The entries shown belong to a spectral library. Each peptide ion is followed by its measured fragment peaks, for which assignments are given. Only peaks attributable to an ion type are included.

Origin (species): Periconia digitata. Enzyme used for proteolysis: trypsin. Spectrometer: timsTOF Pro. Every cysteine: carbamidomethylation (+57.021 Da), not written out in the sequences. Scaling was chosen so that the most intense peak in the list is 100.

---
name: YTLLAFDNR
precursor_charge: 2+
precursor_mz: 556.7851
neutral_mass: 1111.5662
mz: [735.373, 622.290, 848.458, 551.251, 949.512, 378.200, 247.104, 230.076, 717.364, 237.120]
i: [100, 92, 73, 39, 29, 8, 4, 3, 2, 1]
ion: ["y6", "y5", "y7", "y4", "y8", "b3", "b2-H2O", "int DN", "y6-H2O", "a2"]
P(correct): 0.99

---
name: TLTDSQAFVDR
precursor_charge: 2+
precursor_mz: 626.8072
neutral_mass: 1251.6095
mz: [1038.483, 937.436, 822.405, 607.318, 735.378, 536.279, 290.147, 1021.459, 717.335, 519.745, 1020.462, 511.237, 431.213, 920.411]
i: [100, 25, 22, 19, 16, 13, 8, 5, 4, 3, 3, 3, 3, 2]
ion: ["y9", "y8", "y7", "y5", "y6", "y4", "y2", "y9-NH3", "b7", "y9++", "y9-H2O", "y9-NH3++", "b4", "y8-NH3"]
P(correct): 0.99

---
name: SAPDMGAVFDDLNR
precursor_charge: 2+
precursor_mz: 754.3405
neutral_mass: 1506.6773
mz: [1349.612, 779.365, 1006.488, 878.433, 1420.652, 729.318, 632.294, 1137.536, 630.249, 949.475, 612.244, 571.253, 1252.558, 472.182, 502.194, 541.202, 876.376]
i: [100, 18, 13, 9, 8, 5, 4, 4, 3, 2, 2, 2, 2, 2, 2, 1, 1]
ion: ["y12", "y6", "y9", "y7", "y13", "b8", "y5", "y10", "b7", "y8", "b7-H2O", "int PDMGAV", "y11", "int PDMGA", "b5", "b6-H2O", "b9"]
P(correct): 0.99

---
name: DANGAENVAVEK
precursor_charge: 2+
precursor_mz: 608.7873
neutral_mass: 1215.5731
mz: [788.409, 916.469, 859.448, 659.367, 1030.515, 545.325, 358.134, 446.263, 375.219, 1013.486, 672.247, 429.171, 301.110, 842.349, 771.327, 770.391, 899.450, 258.143]
i: [100, 89, 38, 34, 28, 15, 14, 10, 10, 9, 8, 5, 5, 5, 5, 5, 4, 4]
ion: ["y7", "y9", "y8", "y6", "y10", "y5", "b4", "y4", "y3", "y10-NH3", "b7", "b5", "b3", "b9", "b8", "y7-H2O", "y9-NH3", "y2-H2O"]
P(correct): 0.99